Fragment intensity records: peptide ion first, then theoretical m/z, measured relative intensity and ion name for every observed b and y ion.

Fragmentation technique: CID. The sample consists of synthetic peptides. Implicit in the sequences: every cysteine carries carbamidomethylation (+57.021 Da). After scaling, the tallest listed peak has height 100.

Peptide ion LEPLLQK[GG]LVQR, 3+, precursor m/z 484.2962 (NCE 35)
243.134 11 b2
402.246 2 y3
604.877 100 y9^2
669.399 1 y10^2

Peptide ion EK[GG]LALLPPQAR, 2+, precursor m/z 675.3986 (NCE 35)
372.188 4 b2
471.267 3 y4
485.272 6 b3
556.309 2 b4
568.320 100 y5
610.877 2 y10^2
681.404 14 y6
782.477 28 b6
794.488 10 y7
865.525 12 y8
978.609 8 y9

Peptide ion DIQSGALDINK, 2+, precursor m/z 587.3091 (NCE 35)
229.118 13 b2
261.156 11 y2
301.679 7 y5^2
357.177 28 b3
374.240 13 y3
409.224 11 y8^2
444.209 24 b4
473.254 100 y9^2
489.267 46 y4
501.230 17 b5
529.796 19 y10^2
572.267 65 b6
602.351 31 y5
673.388 24 y6
685.352 43 b7
730.409 48 y7
800.378 17 b8
817.441 74 y8
913.463 24 b9
945.500 37 y9
1027.505 22 b10

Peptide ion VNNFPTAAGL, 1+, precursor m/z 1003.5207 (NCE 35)
328.162 2 b3
331.198 2 y4
475.230 3 b4
529.298 100 y6
572.283 2 b5
673.330 4 b6
676.366 16 y7
744.367 27 b7
790.409 9 y8
815.405 54 b8
872.426 15 b9
904.452 1 y9

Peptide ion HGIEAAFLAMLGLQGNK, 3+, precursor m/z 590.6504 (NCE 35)
261.156 2 y2
318.177 13 y3
363.682 2 b7^2
365.216 2 y7^2
420.224 13 b8^2
430.737 2 y8^2
446.236 10 y4
455.743 38 b9^2
466.255 2 y9^2
508.251 2 b5
521.263 56 b10^2
559.320 10 y5
577.805 100 b11^2
579.289 44 b6
606.316 26 b12^2
616.341 50 y6
662.858 25 b13^2
726.357 21 b7
729.425 10 y7
755.398 9 b15^2
812.419 25 b16^2
839.441 6 b8
860.466 6 y8
910.478 19 b9
931.503 3 y9
1041.519 18 b10
1154.603 3 b11
1211.624 3 b12

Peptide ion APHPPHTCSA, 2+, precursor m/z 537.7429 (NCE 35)
288.116 4 y5^2
306.156 7 b3
337.118 2 y3
385.169 4 y7^2
438.165 3 y4
449.703 3 b8^2
453.698 100 y8^2
493.219 6 b9^2
502.224 6 y9^2
575.224 1 y5
637.320 4 b6
672.277 1 y6
738.368 1 b7
769.330 21 y7
906.389 2 y8